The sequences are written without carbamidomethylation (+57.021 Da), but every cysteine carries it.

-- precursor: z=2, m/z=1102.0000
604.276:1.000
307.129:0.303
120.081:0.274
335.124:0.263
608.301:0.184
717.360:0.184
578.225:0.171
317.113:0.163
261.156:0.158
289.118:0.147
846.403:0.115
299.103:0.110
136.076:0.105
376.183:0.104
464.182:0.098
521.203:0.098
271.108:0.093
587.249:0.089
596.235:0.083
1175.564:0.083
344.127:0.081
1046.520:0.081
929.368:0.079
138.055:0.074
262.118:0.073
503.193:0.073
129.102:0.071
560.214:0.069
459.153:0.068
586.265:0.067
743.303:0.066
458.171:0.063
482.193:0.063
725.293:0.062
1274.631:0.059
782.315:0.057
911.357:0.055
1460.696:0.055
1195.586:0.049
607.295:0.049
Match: (+42.01)-EYFGGFGEVESIELPMDNK
P(correct): 0.99
Modified residues: acetylation on the N-terminus | Formula: C99H143N21O34S | Error: +1.2 ppm | Bonds covered: 12 of 18 | Observed mass: 2201.985 Da | Order taken from the database: E1-Y2, G7-E8, S11-I12, P15-M16, N18-K19
Annotation:
| m/z | ion |
|---|---|
| 120.081 | Imm-F |
| 129.102 | y1-H2O |
| 136.076 | Imm-Y |
| 261.156 | y2 |
| 262.118 | int(FGG) |
| 307.129 | a2 |
| 317.113 | b2-H2O |
| 335.124 | b2 |
| 344.127 | int(PMD) |
| 376.183 | y3 |
| 458.171 | int(PMDN) |
| 464.182 | b3-H2O |
| 482.193 | b3 |
| 521.203 | b4-H2O |
| 578.225 | b5-H2O |
| 586.265 | y5-H2O |
| 587.249 | y5-NH3 |
| 596.235 | b5 |
| 604.276 | y5 |
| 717.360 | y6 |
| 725.293 | b6-H2O |
| 743.303 | b6 |
| 782.315 | b7-H2O |
| 846.403 | y7 |
| 911.357 | b8-H2O |
| 929.368 | b8 |
| 1046.520 | y9 |
| 1175.564 | y10 |
| 1274.631 | y11 |
| 1460.696 | y13 |

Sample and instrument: The sample originates from Homo sapiens. Sample conditions: strain: SH-SY5Y; material: cells; genotype: tetracycline-inducible TrkA expression, induced; treatment: NGF, unstimulated control (SILAC mix); method: Q Exactive, triple SILAC labelling; extract: whole proteome, fractionated; silac time points: 0, 24, 48 h; fraction: F7. Enzymatic digestion was performed using trypsin. Fragmentation by HCD.